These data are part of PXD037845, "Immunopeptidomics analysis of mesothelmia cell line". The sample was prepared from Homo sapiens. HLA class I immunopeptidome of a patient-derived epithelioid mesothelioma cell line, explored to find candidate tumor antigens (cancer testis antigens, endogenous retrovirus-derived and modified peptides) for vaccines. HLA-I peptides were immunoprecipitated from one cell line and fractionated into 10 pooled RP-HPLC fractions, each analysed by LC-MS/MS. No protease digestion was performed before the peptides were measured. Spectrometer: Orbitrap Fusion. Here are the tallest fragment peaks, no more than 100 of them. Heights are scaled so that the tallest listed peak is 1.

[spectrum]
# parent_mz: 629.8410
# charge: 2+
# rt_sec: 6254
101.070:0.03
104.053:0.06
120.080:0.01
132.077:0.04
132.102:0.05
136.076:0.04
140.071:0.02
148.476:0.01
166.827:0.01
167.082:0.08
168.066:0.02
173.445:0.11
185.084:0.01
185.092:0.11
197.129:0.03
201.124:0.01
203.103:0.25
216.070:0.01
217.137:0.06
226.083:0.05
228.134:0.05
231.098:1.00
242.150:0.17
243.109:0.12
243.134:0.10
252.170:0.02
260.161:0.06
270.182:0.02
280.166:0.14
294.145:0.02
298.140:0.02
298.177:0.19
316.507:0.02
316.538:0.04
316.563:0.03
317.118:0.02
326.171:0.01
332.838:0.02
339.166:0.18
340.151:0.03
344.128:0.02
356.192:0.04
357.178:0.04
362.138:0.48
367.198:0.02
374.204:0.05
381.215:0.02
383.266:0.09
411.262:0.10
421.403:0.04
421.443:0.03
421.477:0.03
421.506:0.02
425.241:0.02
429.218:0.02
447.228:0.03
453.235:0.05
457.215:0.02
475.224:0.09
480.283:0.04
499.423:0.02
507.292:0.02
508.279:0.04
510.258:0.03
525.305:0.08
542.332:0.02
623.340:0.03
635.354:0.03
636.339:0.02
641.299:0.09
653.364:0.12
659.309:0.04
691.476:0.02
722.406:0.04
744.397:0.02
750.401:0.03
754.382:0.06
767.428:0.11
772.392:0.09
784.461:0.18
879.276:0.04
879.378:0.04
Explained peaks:
m/z 231.098: b2
m/z 362.138: b3
m/z 203.103: a2
m/z 298.177: LPS internal
m/z 784.461: y7
m/z 242.150: y2-H2O
m/z 280.166: LPS-H2O internal
m/z 243.109: NQ internal
m/z 653.364: PSILNQ internal
m/z 767.428: y7-NH3
m/z 185.092: PS internal
m/z 243.134: y2-NH3
m/z 411.262: LPSI internal
m/z 772.392: b7
m/z 475.224: b4
m/z 641.299: b6-H2O
m/z 525.305: PSILN internal
m/z 167.082: PS-H2O internal
m/z 260.161: y2
m/z 754.382: b7-H2O
m/z 104.053: M immonium
m/z 374.204: y3
m/z 228.134: LN internal
m/z 132.102: y1
m/z 356.192: y3-H2O
m/z 357.178: y3-NH3
m/z 659.309: b6
m/z 447.228: a4
m/z 101.070: Q immonium
m/z 429.218: MLPS internal
m/z 744.397: a7
m/z 344.128: b3-H2O
m/z 457.215: b4-H2O
m/z 201.124: SI internal
Top hit: TEMLPSILNQL (confidence 99%)
Mods: none
Elemental formula: C55H95N13O18S
Calculated mass: 1257.6639 Da
Bonds covered: 8 of 10
Source protein: Transcription factor BTF3 (BTF3, P20290)
Location: 144-154
Neutral mass: 1257.667 Da